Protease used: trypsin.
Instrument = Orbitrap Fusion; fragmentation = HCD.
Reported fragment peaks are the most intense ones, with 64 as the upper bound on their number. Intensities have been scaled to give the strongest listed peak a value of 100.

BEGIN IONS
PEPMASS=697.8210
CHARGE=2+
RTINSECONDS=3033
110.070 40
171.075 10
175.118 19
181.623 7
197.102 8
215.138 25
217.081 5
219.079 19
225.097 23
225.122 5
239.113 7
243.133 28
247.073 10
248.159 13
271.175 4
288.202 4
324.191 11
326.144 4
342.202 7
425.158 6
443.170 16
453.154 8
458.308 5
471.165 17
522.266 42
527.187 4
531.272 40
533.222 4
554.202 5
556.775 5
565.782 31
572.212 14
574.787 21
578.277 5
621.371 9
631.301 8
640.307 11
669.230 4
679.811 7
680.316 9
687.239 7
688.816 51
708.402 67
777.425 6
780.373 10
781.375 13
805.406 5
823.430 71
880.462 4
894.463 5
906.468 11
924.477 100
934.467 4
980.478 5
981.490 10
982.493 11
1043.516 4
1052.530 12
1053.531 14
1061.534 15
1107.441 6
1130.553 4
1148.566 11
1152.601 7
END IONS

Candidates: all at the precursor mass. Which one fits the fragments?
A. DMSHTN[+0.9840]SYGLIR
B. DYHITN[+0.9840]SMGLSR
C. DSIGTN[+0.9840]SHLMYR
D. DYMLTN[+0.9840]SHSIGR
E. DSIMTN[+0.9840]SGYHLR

Selected: A, DMSHTN[+0.9840]SYGLIR. The b and y ions that match come to 17 for A, 2 for B, 2 for C, 2 for D and 4 for E.

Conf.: confident, 99%
Identified fragments:
  110.07 imm. H
  175.12 y1
  197.10 SH-CO internal
  217.08 TN[+0.9840] internal
  219.08 a2
  225.10 SH internal
  239.11 HT internal
  247.07 b2
  271.18 y2-NH3
  288.20 y2
  326.14 SHT internal
  443.17 a4
  453.15 b4-H2O
  458.31 y4
  471.17 b4
  522.27 y9-H2O^2
  531.27 y9^2
  554.20 b5-H2O
  565.78 y10-H2O^2
  572.21 b5
  574.79 y10^2
  621.37 y5
  631.30 y11-H2O^2
  640.31 y11^2
  669.23 b6-H2O
  687.24 b6
  688.82 prec-H2O^2
  708.40 y6
  823.43 y7
  906.47 y8-H2O
  924.48 y8
  1043.52 y9-H2O
  1061.53 y9
  1107.44 b10
  1130.55 y10-H2O
  1148.57 y10